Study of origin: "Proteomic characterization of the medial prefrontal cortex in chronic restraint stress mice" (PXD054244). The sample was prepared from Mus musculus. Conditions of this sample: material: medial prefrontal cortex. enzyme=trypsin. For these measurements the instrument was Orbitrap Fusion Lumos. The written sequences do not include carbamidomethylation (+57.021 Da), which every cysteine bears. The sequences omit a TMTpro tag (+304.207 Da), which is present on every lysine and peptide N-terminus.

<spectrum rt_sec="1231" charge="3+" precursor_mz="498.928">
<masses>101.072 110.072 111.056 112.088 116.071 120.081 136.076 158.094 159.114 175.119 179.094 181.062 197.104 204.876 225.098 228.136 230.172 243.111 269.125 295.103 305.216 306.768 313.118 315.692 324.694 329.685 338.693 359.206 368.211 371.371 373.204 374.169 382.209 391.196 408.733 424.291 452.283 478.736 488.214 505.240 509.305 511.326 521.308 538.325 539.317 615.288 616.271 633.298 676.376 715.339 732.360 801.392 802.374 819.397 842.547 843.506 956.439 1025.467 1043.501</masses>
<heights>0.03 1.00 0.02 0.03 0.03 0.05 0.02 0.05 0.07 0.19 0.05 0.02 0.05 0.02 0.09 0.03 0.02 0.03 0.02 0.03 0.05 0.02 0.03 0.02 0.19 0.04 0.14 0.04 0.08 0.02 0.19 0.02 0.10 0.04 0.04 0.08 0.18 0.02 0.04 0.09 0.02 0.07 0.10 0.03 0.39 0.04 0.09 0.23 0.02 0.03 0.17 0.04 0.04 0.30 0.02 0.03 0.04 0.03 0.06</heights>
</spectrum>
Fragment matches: 175.119 y1 +R; 391.196 y3 +SE; 505.240 y4 +N; 633.298 y5 +Q; 732.360 y6 +V; 819.397 y7 +S; 478.736 y8(2+) +H; 1043.501 y9 +S; 452.283 b1 +F; 539.317 b2 +S; 676.376 b3 +H; 338.693 b3(2+); 382.209 b4(2+) +S; 158.094 y1-NH3; 374.169 y3-NH3; 488.214 y4-NH3; 615.288 y5-H2O; 616.271 y5-NH3; 715.339 y6-NH3; 801.392 y7-H2O; 802.374 y7-NH3; 1025.467 y9-H2O; 521.308 b2-H2O; 329.685 b3-H2O(2+); 373.204 b4-H2O(2+); 424.291 a1; 511.326 a2; 197.104 internal-SH-CO; 225.098 internal-SH; 228.136 internal-VQ; 243.111 internal-QN; 101.072 immonium Q; 110.072 immonium H; 112.088 immonium R-NH3; 120.081 immonium F; 305.216 cleaved tag
Putative peptide: FSHSVQNSER - 0.99
PTMs: only the fixed ones
Chemical formula: C57[13C]7H100N18[15N]2O21
Calculated monoisotopic mass: 1493.7547 Da
Bonds covered: 8 of 9
Protein match: Late secretory pathway protein AVL9 homolog (Avl9, Q80U56)
Organism: Mus musculus
Precursor neutral mass: 1493.762 Da